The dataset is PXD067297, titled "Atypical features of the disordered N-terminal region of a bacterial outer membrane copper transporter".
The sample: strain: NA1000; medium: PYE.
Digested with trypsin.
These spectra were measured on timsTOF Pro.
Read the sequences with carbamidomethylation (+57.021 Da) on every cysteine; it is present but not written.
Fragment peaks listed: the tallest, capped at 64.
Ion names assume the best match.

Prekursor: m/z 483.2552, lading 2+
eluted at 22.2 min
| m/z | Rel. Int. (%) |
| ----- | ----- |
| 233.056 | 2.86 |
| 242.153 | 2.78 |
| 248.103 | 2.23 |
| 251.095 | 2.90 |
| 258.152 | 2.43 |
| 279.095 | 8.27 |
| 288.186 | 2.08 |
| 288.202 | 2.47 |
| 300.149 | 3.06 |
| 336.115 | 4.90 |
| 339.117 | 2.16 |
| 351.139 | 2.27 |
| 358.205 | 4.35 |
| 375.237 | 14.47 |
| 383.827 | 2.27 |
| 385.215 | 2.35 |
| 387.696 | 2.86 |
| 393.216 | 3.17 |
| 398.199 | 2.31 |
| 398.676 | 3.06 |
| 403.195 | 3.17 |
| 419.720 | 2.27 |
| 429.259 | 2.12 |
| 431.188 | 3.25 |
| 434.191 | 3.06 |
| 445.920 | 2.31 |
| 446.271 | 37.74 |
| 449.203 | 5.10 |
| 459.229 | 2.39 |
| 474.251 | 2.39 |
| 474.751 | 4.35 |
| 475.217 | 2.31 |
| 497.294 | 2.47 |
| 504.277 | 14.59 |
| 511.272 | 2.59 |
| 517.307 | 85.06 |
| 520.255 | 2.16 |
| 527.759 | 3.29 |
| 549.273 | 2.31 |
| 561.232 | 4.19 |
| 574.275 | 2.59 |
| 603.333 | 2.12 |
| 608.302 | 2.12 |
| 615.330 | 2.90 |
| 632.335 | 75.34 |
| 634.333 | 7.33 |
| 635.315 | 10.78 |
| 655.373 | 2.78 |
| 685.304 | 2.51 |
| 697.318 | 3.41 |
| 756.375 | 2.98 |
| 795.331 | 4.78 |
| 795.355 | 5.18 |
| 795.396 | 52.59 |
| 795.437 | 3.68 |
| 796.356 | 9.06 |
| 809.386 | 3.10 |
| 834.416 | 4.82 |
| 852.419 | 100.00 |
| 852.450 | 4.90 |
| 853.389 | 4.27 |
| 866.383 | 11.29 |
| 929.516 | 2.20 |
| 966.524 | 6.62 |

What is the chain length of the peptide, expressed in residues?
9 amino acid residues.

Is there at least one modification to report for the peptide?
No, there is none to report.

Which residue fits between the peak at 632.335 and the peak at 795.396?
That is a gap of 163.061, so it matches tyrosine (Y) (residue mass 163.063).

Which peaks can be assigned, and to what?
y3 +TVR = 375.237, y4 +A = 446.271, y5 +A = 517.307, y6 +D = 632.335, y7 +Y = 795.396, y7^2+ = 398.199, y8 +G = 852.419, b4 = 449.203, y3-NH3 = 358.205, y8-H2O = 834.416, b4-H2O = 431.188, parent-H2O^2+ = 474.251, int YD = 279.095

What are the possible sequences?
LGYDAATVR, probability 0.99

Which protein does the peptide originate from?
TetR-family transcriptional regulator (CCNA_00811, A0A0H3C7V1), residues 41 to 49.

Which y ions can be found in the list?
y3, y4, y5, y6, y7 and y8.